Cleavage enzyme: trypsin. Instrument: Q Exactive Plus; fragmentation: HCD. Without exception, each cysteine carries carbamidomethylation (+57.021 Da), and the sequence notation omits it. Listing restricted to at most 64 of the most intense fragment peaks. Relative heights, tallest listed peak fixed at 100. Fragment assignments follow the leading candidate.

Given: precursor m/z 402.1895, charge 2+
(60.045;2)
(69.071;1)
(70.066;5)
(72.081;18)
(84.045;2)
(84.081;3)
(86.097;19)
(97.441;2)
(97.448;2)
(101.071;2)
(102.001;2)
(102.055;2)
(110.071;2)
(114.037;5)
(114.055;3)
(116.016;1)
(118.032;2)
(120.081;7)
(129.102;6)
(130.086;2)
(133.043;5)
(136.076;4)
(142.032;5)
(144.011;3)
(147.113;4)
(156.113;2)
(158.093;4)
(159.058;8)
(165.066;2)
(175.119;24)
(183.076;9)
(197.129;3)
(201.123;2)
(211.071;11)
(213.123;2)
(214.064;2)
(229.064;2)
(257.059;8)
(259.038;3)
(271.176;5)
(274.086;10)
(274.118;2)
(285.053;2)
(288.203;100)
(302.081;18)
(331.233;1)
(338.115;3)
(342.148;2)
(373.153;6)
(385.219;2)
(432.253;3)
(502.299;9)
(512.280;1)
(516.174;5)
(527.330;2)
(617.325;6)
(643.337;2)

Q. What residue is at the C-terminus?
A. Arginine, R.

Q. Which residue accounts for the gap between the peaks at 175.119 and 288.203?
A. Difference 113.084, in line with leucine or isoleucine (L/I) (residue mass 113.084).

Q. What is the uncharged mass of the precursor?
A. (m/z − 1.00728) × 2 = 802.364 Da.

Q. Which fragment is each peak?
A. a1+ 84.045, imm L/I 86.097, imm Q 101.071, imm E 102.055, y1-NH3+ 158.093, b2-H2O+ 165.066, y1+ 175.119, b2+ 183.076, y2-NH3+ 271.176, y2+ 288.203, b5+ 516.174

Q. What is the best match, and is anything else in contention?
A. (-17.03)-QAGEM(+15.99)IR, strong